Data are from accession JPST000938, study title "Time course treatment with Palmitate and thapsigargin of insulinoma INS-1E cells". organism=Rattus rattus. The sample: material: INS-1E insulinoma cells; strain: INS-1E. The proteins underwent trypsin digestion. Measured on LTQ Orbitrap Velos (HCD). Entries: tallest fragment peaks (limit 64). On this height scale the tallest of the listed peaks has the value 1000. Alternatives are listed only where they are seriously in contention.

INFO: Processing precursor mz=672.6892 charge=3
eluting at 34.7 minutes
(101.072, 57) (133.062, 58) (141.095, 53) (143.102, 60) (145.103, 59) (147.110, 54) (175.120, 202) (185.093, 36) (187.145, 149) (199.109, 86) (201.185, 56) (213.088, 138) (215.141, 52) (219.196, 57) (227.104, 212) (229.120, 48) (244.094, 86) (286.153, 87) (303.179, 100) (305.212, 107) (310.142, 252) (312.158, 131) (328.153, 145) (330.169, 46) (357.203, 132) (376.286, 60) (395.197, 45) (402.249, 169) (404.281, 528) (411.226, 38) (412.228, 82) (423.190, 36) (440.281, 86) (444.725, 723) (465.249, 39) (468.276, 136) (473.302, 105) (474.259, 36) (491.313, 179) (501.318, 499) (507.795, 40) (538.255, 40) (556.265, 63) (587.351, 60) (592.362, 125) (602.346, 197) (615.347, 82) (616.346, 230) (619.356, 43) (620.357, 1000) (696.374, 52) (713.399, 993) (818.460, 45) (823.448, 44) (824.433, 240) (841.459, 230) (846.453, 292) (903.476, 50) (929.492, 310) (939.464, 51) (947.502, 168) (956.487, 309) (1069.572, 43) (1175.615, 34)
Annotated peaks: y1 +R at 175.120 | y2 +Q at 303.179 | y3 +V at 402.249 | y4 +V at 501.318 | y5 +D at 616.346 | y6 +P at 713.399 | y6^2 at 357.203 | y7 +Q at 841.459 | y8 +D at 956.487 | y9 +I at 1069.572 | b1 +(itraq8)-V at 404.281 | b2 +S at 491.313 | b3 +E at 620.357 | b5 +PE at 846.453 | b6 +T at 947.502 | b8 +ID at 1175.615 | y2-NH3 at 286.153 | y6-NH3 at 696.374 | y7-H2O at 823.448 | y7-NH3 at 824.433 | y7-H2O^2 at 412.228 | y8-NH3 at 939.464 | b2-H2O at 473.302 | b3-H2O at 602.346 | b6-H2O at 929.492 | a1 at 376.286 | a3 at 592.362 | a5 at 818.460 | internal PD-CO at 185.093 | internal TI-CO at 187.145 | internal EP-CO at 199.109 | internal PD at 213.088 | internal TI at 215.141 | internal EP at 227.104 | internal ID at 229.120 | internal DQ at 244.094 | internal PET-H2O at 310.142 | internal PDV at 312.158 | internal PET at 328.153 | internal TID at 330.169 | internal PDVV at 411.226 | internal PETID at 556.265 | imm. Q at 101.072 | intact tag at 305.212
Peptide: (itraq8)-VSEPETIDQPDVVQR
Match confidence: very high, 99%
PTMs: an iTRAQ 8-plex tag on the N-terminus
Chemical formula: C79[13C]7H142N23[15N]O31
Matched intensity: 82%
Bonds covered: 13 of 14
Precursor neutral mass: 2015.046 Da
Order not fixed by the main ion series: P4-E5